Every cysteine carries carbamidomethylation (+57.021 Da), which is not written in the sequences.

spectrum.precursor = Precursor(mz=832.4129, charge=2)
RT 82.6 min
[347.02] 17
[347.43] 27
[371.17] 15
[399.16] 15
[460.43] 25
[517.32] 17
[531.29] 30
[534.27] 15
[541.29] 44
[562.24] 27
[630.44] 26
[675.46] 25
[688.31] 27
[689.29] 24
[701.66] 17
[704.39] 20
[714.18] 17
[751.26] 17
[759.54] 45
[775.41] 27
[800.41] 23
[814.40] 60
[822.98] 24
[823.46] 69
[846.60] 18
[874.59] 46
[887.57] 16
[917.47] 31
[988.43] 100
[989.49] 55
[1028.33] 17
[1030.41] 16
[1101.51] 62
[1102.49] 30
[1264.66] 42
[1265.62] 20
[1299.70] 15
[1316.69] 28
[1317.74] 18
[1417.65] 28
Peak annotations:
460.43	y4
531.29	y5 +A
630.44	y6 +V
917.47	y9 +DTA
1316.69	y13
1417.65	y14 +T
1299.70	y13-17 or b13-18
823.46	precursor-18^2
1317.74	y13 iso1
Best match: M[+15.9949]VTGDNLDTAVAIATR, probability 0.98
Molecular formula: C68H118N20O26S
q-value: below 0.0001
From protein: Cation-transporting P-type ATPase N-terminal domain-containing protein (AB1Y20_012742, A0AB34IM98)
Protein positions: 629-644
Neutral mass: 1662.811 Da
Stretches of unproven order: M1-V2, G4-L7, D8-A10, I13-R16

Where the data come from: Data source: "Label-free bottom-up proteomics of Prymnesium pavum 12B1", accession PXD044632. The biological material was derived from Prymnesium parvum. Sample conditions: strain: 12B1; material: lyophilized cell pellet; extract: tryptic peptides (urea/SDS lysate). Peptides were generated by digestion with trypsin. These are CID spectra acquired on Orbitrap Fusion. Expect fragment mass errors of up to 0.5 m/z.